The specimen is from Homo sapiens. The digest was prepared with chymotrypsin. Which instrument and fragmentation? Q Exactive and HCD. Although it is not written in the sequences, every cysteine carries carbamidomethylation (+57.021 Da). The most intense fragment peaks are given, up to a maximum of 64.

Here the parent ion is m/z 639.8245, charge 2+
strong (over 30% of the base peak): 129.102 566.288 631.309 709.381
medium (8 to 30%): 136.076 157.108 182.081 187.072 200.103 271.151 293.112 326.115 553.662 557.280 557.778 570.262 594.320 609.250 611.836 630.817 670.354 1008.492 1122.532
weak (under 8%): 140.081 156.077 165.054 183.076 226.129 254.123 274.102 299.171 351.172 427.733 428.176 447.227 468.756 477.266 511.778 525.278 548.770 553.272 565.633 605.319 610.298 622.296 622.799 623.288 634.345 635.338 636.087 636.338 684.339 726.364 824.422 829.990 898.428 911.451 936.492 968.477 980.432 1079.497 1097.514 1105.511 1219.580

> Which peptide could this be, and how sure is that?
RNPSDRKVCF
Estimated confidence: 0.99

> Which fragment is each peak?
326.115 y2, 709.381 y5, 1008.492 y8, 1122.532 y9, 271.151 b2, 570.262 b5, 726.364 b6, 427.733 b7(2+), 477.266 b8(2+), 557.280 b9(2+), 1105.511 y9-NH3, 254.123 b2-NH3, 936.492 b8-NH3, 468.756 b8-NH3(2+), 548.770 b9-NH3(2+), 630.817 precursor-H2O(2+), 631.309 precursor-NH3(2+)

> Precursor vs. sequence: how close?
Calc. m/z 639.8222, error +3.6 ppm.

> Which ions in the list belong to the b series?
b2, b5, b6, b7, b8 and b9.

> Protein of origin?
Vesicle-associated membrane protein-associated protein A (VAPA, Q9P0L0), residues 40 to 49.

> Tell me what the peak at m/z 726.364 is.
The signal at m/z 726.364 is annotated b6: the first 6 residues (RNPSDR), charge 1+.